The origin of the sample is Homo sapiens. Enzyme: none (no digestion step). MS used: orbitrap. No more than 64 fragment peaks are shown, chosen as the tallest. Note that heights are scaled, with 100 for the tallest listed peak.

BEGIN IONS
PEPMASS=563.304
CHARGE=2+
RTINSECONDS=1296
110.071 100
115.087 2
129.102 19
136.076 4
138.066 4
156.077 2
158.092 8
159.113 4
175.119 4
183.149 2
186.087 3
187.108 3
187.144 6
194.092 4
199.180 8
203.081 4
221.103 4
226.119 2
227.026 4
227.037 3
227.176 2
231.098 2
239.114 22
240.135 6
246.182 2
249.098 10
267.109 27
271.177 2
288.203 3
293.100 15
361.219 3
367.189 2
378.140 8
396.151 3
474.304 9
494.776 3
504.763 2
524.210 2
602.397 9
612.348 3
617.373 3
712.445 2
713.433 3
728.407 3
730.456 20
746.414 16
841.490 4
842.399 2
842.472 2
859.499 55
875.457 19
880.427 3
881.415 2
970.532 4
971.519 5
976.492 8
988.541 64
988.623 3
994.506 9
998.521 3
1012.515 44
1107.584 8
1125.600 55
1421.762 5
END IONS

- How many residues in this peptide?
  Number of residues: 9.

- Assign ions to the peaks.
  110.07 immonium H, 988.54 y8, 859.50 y7, 1125.60 precursor, 267.11 b2, 239.11 a2, 730.46 y6, 249.10 b2-H2O, 474.30 y4, 602.40 y5, 994.51 b8, 378.14 b3-H2O, 976.49 b8-H2O, 971.52 y8-NH3, 159.11 internal-SV-CO, 970.53 y8-H2O, 841.49 y7-H2O, 494.78 y8²⁺, 288.20 y2, 187.11 internal-SV, 396.15 b3, 713.43 y6-NH3, 842.47 y7-NH3, 524.21 b4, 712.45 y6-H2O, 271.18 y2-NH3

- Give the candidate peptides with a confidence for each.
  HEEQKSVRL
Confidence: near certain

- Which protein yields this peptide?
  MICOS complex subunit MIC25 (CHCHD6, Q9BRQ6), residues 129 to 137.

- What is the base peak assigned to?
  The ion immonium H gives the peak at m/z 110.071; it corresponds to the immonium ion of histidine.

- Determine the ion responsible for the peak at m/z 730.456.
  The signal at m/z 730.456 is annotated y6: the last 6 residues (QKSVRL), charge 1+.

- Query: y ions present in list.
  y2, y4, y5, y6, y7 and y8.